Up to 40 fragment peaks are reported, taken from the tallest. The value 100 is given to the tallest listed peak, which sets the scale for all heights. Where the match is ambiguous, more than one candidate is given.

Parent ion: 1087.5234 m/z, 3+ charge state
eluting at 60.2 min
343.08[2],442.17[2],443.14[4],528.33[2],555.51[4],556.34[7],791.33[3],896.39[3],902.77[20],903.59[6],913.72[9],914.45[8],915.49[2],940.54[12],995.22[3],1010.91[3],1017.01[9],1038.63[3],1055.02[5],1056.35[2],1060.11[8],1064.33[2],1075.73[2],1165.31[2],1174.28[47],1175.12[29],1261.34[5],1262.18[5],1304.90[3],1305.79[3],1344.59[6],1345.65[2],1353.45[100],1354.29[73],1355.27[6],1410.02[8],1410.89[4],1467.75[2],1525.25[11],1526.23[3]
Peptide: VIN[+0.9840]DLPSC[+71.0371]PC[+71.0371]SYPTEVAYSTADIFDRIK (confidence 60%)
Observed mass: 3259.548 Da
Matched peaks:
- b4+, 443.14
- a5+, 528.33
- b5+, 556.34
- y6+, 791.33
- b8-H2O+, 896.39
- y23+++, 902.77
- y16++, 913.72
- b8+, 914.45
- b8+ isotope, 915.49
- y24+++, 940.54
- y17++, 995.22
- y26+++, 1017.01
- y18++, 1038.63
- y20++, 1174.28
- y21++, 1261.34
- y22++, 1304.90
- y23++, 1353.45
- y24++, 1410.02

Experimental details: The material is from Mus musculus. Sample details: material: purified recombinant protein (ISM1-His); genotype: recombinant His-tagged Ism1; method: LC-MS, 6220 time-of-flight. Proteins were cut into peptides with trypsin. The data were collected using CID fragmentation. Fragment m/z values are accurate only to about 0.5.